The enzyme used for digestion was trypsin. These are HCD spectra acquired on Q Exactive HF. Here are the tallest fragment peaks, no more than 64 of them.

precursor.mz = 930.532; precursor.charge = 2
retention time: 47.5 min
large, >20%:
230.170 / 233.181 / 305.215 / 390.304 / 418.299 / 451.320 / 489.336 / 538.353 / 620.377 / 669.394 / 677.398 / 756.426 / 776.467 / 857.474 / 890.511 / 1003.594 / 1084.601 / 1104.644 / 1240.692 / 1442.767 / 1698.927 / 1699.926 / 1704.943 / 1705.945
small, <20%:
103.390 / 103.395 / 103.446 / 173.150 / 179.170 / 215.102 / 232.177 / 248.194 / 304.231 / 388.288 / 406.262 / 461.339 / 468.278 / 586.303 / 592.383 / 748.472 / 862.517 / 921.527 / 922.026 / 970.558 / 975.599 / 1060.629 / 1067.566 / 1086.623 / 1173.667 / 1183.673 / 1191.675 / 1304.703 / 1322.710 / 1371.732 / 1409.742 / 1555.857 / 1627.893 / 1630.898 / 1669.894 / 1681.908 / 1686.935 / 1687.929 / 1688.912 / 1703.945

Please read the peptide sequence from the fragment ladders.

The precursor is at m/z 930.532, its charge is 2+, and its neutral mass is 1859.049 Da.

y ions read from the C-terminal end; the starting point is water plus a proton (19.018):
y1 451.320: +432.302 = K(+304.21)
y2 538.353: +87.033 = S
y3 669.394: +131.041 = M
y4 756.426: +87.032 = S
y5 857.474: +101.048 = T
y6 970.558: +113.084 = L/I
y7 1084.601: +114.043 = N
y8 1183.673: +99.072 = V
y9 1240.692: +57.019 = G
y10 1371.732: +131.040 = M
y11 1442.767: +71.035 = A
Subtract the last y ion from the whole peptide (MH+): 417.29 = L/I with the terminal +304.21

b ions: N-terminus first, starting mass one proton (1.007):
b1 418.299: +417.292 = L/I with the terminal +304.21
b2 489.336: +71.037 = A
b3 620.377: +131.041 = M
b4 677.398: +57.021 = G
b5 776.467: +99.069 = V
b6 890.511: +114.044 = N
b7 1003.594: +113.083 = L/I
b8 1104.644: +101.050 = T
b9 1191.675: +87.031 = S
b10 1322.710: +131.035 = M
b11 1409.742: +87.032 = S
Mass difference, last b ion to MH+ minus H2O: 432.30 = K(+304.21)

This spectrum was matched to (tmtpro)-LAMGVNLTSMSK(tmtpro), which has a computed mass of 1859.051 Da. The steps do not tell L from I, so the letters chosen there are not shown by the ladders.

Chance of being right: 99%
Annotated peaks: 305.215 tag ion | 390.304 a1 | 418.299 b1 | 451.320 y1 | 461.339 a2 | 489.336 b2 | 538.353 y2 | 592.383 a3 | 620.377 b3 | 669.394 y3 | 677.398 b4 | 748.472 a5 | 756.426 y4 | 776.467 b5 | 857.474 y5 | 862.517 a6 | 890.511 b6 | 921.527 parent-H2O++ | 922.026 parent-NH3++ | 970.558 y6 | 975.599 a7 | 1003.594 b7 | 1067.566 y7-NH3 | 1084.601 y7 | 1086.623 b8-H2O | 1104.644 b8 | 1173.667 b9-H2O | 1183.673 y8 | 1191.675 b9 | 1240.692 y9 | 1304.703 b10-H2O | 1322.710 b10 | 1371.732 y10 | 1409.742 b11 | 1442.767 y11